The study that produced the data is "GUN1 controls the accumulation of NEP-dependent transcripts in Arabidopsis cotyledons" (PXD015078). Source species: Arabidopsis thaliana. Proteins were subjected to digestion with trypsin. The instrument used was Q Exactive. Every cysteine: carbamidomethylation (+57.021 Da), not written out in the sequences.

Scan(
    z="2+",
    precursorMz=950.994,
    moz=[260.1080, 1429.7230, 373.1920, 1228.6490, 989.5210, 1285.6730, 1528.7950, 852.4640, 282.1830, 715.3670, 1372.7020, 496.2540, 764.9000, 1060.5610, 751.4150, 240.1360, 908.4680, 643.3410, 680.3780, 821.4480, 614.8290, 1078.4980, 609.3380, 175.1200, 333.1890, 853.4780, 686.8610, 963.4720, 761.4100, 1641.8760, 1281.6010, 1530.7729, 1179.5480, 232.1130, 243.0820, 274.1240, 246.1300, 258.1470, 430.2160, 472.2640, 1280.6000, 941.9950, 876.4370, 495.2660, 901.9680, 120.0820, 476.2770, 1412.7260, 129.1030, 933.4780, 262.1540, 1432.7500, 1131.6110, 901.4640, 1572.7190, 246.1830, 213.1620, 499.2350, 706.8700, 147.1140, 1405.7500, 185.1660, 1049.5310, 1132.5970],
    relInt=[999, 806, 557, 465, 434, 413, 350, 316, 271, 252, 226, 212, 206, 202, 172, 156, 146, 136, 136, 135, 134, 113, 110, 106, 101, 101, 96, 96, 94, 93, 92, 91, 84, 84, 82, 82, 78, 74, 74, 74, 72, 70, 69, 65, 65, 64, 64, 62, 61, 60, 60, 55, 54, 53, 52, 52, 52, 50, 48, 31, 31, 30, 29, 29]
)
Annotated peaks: 175.1200 (y1) | 262.1540 (y2) | 333.1890 (y3) | 496.2540 (y4) | 609.3380 (y5) | 680.3780 (y6) | 751.4150 (y7) | 852.4640 (y8) | 989.5210 (y9) | 495.2660 (y9^2) | 1060.5610 (y10) | 1131.6110 (y11) | 1228.6490 (y12) | 614.8290 (y12^2) | 1285.6730 (y13) | 643.3410 (y13^2) | 1372.7020 (y14) | 686.8610 (y14^2) | 1429.7230 (y15) | 715.3670 (y15^2) | 1528.7950 (y16) | 764.9000 (y16^2) | 1641.8760 (y17) | 821.4480 (y17^2) | 901.4640 (y18^2) | 260.1080 (b2) | 373.1920 (b3) | 472.2640 (b4) | 1049.5310 (b11) | 1405.7500 (b15) | 232.1130 (a2) | 941.9950 (parent-H2O^2) | 185.1660 (internal IV-CO) | 213.1620 (internal IV) | 240.1360 (internal PAA) | 246.1300 (internal CI-CO) | 274.1240 (internal CI) | 430.2160 (internal CIVG) | 901.9680 (y18^2 M+1)
Best hit: VCIVGSGPAAHTAAIYASR (prob. 0.99)
Formula: C82H133N25O25S | Bond coverage: 18 of 18 | Precursor neutral mass: 1899.973 Da